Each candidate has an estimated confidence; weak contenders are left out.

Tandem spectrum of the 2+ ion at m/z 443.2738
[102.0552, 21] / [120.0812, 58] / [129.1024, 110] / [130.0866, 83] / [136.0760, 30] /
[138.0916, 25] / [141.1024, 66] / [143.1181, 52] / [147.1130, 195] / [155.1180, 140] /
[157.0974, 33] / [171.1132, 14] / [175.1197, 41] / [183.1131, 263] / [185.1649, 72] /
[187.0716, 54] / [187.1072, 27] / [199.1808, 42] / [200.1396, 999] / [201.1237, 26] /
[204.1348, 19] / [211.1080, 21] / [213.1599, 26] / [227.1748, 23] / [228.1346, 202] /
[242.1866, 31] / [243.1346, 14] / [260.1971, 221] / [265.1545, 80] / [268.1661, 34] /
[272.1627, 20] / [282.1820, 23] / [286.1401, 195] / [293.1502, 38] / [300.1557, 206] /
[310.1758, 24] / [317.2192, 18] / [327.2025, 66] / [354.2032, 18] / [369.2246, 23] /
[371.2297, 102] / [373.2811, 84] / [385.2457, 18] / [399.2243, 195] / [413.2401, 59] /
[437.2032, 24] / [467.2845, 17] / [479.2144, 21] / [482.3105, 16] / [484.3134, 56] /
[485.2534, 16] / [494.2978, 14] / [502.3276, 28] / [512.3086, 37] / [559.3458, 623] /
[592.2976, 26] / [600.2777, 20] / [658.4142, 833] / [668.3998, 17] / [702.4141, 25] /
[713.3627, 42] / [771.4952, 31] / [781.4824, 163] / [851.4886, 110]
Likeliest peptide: NLVGEIIK
Match probability: 99%
Explained intensity: 73% | Backbone bonds with an ion: 7 of 7 | Species: Trypanosoma brucei | Residues the ladder does not order: none
Fragment assignments:
- E immonium, 102.0552
- y1-H2O, 129.1024
- y1-NH3, 130.0866
- y1, 147.1130
- int. VG, 157.0974
- int. LV-CO, 185.1649
- int. GE, 187.0716
- int. II-CO, 199.1808
- a2, 200.1396
- b2-NH3, 211.1080
- int. LV, 213.1599
- int. II, 227.1748
- b2, 228.1346
- y2-H2O, 242.1866
- int. EI, 243.1346
- y2, 260.1971
- int. VGE, 286.1401
- int. GEI, 300.1557
- b3-NH3, 310.1758
- b3, 327.2025
- y3, 373.2811
- int. LVGE, 399.2243
- int. GEII, 413.2401
- y4-H2O, 484.3134
- y4, 502.3276
- y5, 559.3458
- y6, 658.4142
- y7, 771.4952

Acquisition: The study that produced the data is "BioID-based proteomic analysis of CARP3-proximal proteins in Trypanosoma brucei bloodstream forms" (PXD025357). The sample analysed here came from Trypanosoma brucei. Experimental condition: material: cells; time: bloodstream form. The proteins had been digested by trypsin. For these measurements the instrument was Q Exactive. Peaks come from MaxQuant's processed lists, in which most multiply charged fragments are given as 1+.